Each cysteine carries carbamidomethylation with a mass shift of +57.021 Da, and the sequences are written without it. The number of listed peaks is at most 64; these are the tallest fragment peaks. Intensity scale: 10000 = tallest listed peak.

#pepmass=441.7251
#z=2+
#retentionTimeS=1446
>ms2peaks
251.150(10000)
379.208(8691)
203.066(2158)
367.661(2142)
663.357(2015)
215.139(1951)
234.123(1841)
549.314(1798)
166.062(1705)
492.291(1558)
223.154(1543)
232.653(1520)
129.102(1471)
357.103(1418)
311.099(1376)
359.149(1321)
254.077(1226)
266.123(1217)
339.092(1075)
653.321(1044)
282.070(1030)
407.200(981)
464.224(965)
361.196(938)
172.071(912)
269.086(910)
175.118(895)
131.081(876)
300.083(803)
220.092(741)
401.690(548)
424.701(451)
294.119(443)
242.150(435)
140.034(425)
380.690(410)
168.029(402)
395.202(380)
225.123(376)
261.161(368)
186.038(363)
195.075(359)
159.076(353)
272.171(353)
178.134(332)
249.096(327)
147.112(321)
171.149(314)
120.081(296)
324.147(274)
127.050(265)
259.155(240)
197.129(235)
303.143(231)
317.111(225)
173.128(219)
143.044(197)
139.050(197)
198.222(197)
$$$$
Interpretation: LHQLGNNS, high
PTMs: none; Error: +0.1 ppm; Explained intensity: 50%; Taxon: Homo sapiens; Precursor neutral mass: 881.436 Da; Residues the ladder does not order: L1-H2, N7-S8
Fragment assignments: {"b2": 251.150, "b3": 379.208, "y2-NH3": 203.066, "b6": 663.357, "b5": 549.314, "b4": 492.291, "a2": 223.154, "internal-HQ": 266.123, "b3-H2O": 361.196, "internal-GN": 172.071, "y2": 220.092, "internal-QL": 242.150, "b7-NH3^2": 380.690, "y3-NH3": 317.111}

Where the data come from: Source organism: Homo sapiens. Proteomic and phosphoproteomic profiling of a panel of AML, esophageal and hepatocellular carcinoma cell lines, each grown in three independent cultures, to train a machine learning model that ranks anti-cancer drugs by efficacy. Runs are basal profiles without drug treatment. Conditions of this sample: material: cancer cell line. Enzyme: trypsin. Mass spectrometer used: Q Exactive Plus.